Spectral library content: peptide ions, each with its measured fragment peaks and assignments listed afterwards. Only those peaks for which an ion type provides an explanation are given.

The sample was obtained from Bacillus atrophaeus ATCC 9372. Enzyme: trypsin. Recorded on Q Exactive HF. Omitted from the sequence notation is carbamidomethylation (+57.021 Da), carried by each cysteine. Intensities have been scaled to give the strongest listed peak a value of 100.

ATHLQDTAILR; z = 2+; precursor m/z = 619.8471
929.538[70] [y8],
816.457[100] [y7],
799.434[13] [y7-17],
688.397[32] [y6],
666.316[8] [b6],
611.332[8] [prec-17^2],
610.843[9] [prec-18^2],
584.330[18] [y10^2],
573.375[41] [y5],
533.805[71] [y9^2],
423.235[19] [b4],
310.150[68] [b3],
292.141[22] [b3-18],
251.149[18] [internal HL],
223.155[15] [internal HL-28],
175.119[23] [y1],
110.071[61] [imm. H],
86.097[10] [imm. L/I]
Confidence: very strong, 99%

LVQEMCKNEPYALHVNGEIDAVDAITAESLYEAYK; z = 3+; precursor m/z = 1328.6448
2172.045[43] [y20],
2057.953[25] [y19],
1871.893[20] [y17],
1758.821[48] [y16],
1692.290[15] [y30^2],
1643.797[55] [y15],
1576.737[45] [b13],
1572.761[28] [y14],
1559.721[12] [b13-17],
1473.703[75] [y13],
1463.642[15] [b12],
1426.696[24] [y26^2],
1405.655[20] [b25^2],
1392.636[17] [b11],
1358.677[68] [y12],
1349.119[21] [b24^2],
1313.609[32] [b23^2],
1287.648[40] [y11],
1256.121[31] [b22^2],
1252.587[13] [y23-17^2],
1207.055[27] [b21^2 iso1],
1206.555[16] [b21^2],
1204.592[33] [y22^2],
1174.556[100] [y10],
1171.043[28] [b20^2],
1132.511[68] [b9],
1113.526[20] [b19^2],
1073.516[41] [y9],
1056.994[34] [b18^2],
1002.467[28] [y8],
985.455[15] [b8-18],
963.940[16] [b16^2],
907.439[36] [b15^2 iso1],
906.931[24] [b15^2],
889.420[12] [b7],
873.433[36] [y7],
857.405[35] [b14^2],
673.317[40] [y5],
601.302[13] [b5],
510.253[33] [y4],
470.259[28] [b4],
381.213[36] [y3],
341.218[18] [b3],
310.175[33] [y2]
Confidence: very strong, 99%

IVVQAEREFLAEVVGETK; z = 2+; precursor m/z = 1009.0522
1870.988[8] [b17],
1769.954[51] [b16],
1640.908[16] [b15],
1583.877[59] [b14],
1577.807[7] [y14],
1555.883[21] [a14],
1484.816[51] [b13],
1385.742[71] [b12],
1377.731[8] [y12],
1256.696[32] [b11],
1185.667[36] [b10],
1157.674[8] [a10],
1074.573[7] [y10-18],
1072.576[22] [b9],
1000.049[38] [prec-18^2],
952.501[6] [y17^2],
945.520[10] [y9],
925.509[13] [b8],
902.974[15] [y16^2],
832.441[22] [y8],
796.468[8] [b7],
761.404[17] [y7],
743.417[12] [b13^2 iso1],
742.911[7] [b13^2],
693.375[38] [b12^2],
632.362[36] [y6],
628.853[25] [b11^2],
593.336[17] [b10^2],
536.795[11] [b9^2],
533.293[65] [y5],
434.224[100] [y4],
416.213[8] [y4-18],
387.188[6] [internal VGET],
377.203[11] [y3],
359.192[17] [y3-18],
314.171[6] [internal LAE],
312.227[6] [b3],
286.140[7] [internal VGE],
248.160[86] [y2],
230.150[16] [y2-18],
228.133[6] [internal VQ],
213.160[29] [b2],
201.087[6] [internal AE],
185.165[21] [a2],
147.113[23] [y1]
Confidence: very strong, 99%

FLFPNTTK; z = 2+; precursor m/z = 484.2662
820.451[3] [y7],
707.372[39] [y6],
689.359[6] [y6-18],
560.302[41] [y5],
542.291[5] [y5-18],
463.251[4] [y4],
414.201[3] [internal PNTT],
354.192[3] [y6^2],
349.208[6] [y3],
313.152[5] [internal PNT],
295.141[4] [internal PNT-18],
261.160[27] [b2],
233.164[76] [a2],
212.104[4] [internal PN],
147.112[7] [y1],
130.086[3] [y1-17],
129.102[11] [y1-18],
120.081[100] [imm. F],
86.097[71] [imm. L/I],
84.081[10] [imm. K-17],
70.066[14] [imm. P]
Confidence: very strong, 99%

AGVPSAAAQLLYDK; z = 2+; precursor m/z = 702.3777
1176.624[63] [y11],
1158.623[12] [y11-18],
1079.574[58] [y10],
992.541[52] [y9],
921.497[37] [y8],
850.452[35] [y7],
779.422[18] [y6],
651.371[10] [y5],
588.816[100] [y11^2],
425.203[29] [y3],
327.165[15] [internal PSAA],
262.139[17] [y2],
256.128[12] [internal PSA],
238.119[12] [internal PSA-18],
228.134[16] [b3],
185.091[23] [internal PS],
167.082[11] [internal PS-18],
157.097[24] [internal GV],
147.112[30] [y1],
136.075[31] [imm. Y],
130.086[22] [y1-17],
129.102[65] [y1-18],
101.071[24] [a2]
Confidence: very strong, 99%